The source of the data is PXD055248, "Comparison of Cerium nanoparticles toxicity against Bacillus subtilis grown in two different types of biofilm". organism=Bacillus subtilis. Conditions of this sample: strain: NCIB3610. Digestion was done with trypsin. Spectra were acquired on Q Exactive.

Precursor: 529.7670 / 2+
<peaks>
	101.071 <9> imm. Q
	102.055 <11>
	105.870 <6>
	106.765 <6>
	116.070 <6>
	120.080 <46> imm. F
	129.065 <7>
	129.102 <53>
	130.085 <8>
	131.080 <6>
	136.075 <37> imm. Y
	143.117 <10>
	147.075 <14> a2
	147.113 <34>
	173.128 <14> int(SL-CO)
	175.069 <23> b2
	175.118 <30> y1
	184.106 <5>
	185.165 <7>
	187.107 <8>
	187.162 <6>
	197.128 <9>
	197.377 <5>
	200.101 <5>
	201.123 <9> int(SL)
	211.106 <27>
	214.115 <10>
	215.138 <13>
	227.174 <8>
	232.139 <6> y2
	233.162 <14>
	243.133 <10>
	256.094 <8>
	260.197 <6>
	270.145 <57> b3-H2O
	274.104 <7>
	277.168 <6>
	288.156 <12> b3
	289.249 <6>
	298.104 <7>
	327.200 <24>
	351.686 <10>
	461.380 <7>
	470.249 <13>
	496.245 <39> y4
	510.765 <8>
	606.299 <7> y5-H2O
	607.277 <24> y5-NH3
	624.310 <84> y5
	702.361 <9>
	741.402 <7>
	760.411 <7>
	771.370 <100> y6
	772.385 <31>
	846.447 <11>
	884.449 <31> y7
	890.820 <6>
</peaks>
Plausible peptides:
* SSLFQTYGR (confidence 99%)
Mods: none | Elemental formula: C47H71N13O15 | Intensity explained: 55% | Protein: Acetylornithine aminotransferase (argD, P36839) | Order taken from the database: T6-Y7